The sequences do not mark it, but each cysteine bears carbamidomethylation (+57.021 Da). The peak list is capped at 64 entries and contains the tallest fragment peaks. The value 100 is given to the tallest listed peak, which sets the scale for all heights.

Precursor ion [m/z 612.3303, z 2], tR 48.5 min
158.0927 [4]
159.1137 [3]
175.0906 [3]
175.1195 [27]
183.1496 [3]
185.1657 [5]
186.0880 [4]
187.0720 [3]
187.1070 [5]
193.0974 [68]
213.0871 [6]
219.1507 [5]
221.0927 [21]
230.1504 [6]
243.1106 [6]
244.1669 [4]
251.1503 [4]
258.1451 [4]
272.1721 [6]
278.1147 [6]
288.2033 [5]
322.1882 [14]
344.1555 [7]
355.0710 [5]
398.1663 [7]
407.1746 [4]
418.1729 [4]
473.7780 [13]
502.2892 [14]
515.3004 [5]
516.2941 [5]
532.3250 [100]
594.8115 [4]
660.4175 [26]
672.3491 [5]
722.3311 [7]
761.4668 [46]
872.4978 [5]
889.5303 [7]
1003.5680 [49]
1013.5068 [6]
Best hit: GYGGQTKPIFR
Estimated confidence: 99%
Close rivals: none
Modifications: none
Elemental formula: C56H86N16O15
Calculated monoisotopic mass: 1222.6459 Da
Precursor mass error: +0.2 ppm
Matched intensity: 81%
Backbone bonds with an ion: 8 of 10
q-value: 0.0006
Measured neutral mass: 1222.646 Da
Order not fixed by the main ion series: G1-Y2, P8-I9
Assigned peaks:
158.0927: y1-NH3+
175.1195: y1+
186.0880: int(GQ)
193.0974: a2+
221.0927: b2+
230.1504: int(TK)
243.1106: int(GGQ)
278.1147: b3+
322.1882: y2+
344.1555: int(GGQT)
473.7780: y8++
502.2892: y9++
515.3004: y4-NH3+
532.3250: y4+
660.4175: y5+
761.4668: y6+
872.4978: y7-NH3+
889.5303: y7+
1003.5680: y9+

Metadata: For digestion, trypsin was used. Measurements were performed with Q Exactive as the instrument.